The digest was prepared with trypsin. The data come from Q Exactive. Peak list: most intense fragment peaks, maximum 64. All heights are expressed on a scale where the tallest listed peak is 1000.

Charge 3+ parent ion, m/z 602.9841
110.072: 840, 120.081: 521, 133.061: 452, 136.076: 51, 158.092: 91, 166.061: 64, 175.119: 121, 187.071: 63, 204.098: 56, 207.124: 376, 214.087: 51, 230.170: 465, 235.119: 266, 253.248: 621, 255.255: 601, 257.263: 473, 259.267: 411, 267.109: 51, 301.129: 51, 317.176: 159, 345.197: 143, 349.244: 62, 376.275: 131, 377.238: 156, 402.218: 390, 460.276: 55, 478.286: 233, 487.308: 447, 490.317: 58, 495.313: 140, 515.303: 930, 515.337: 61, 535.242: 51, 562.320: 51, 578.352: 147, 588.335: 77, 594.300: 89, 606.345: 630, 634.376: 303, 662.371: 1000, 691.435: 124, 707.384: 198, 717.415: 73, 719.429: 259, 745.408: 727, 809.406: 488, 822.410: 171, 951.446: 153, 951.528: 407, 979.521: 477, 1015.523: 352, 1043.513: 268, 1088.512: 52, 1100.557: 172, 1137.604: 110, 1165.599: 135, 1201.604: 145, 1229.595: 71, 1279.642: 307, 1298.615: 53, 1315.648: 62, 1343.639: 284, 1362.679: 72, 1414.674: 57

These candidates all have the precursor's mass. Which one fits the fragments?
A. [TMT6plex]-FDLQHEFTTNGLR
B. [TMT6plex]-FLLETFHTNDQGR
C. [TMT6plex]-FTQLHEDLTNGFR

Select C ([TMT6plex]-FTQLHEDLTNGFR). b and y ions that find a matching peak: 2 for A, 3 for B and 12 for C.

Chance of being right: 99%
Fragment ions: 175.119: y1 +R, 594.300: y5, 707.384: y6 +L, 822.410: y7 +D, 951.446: y8 +E, 1088.512: y9 +H, 1201.604: y10 +L, 377.238: b1 +[TMT6plex]-F, 478.286: b2 +T, 606.345: b3 +Q, 719.429: b4 +L, 1100.557: b7 +HED, 158.092: y1-NH3, 460.276: b2-H2O, 588.335: b3-H2O, 349.244: a1, 578.352: a3, 691.435: a4, 110.072: immonium H, 120.081: immonium F, 230.170: whole tag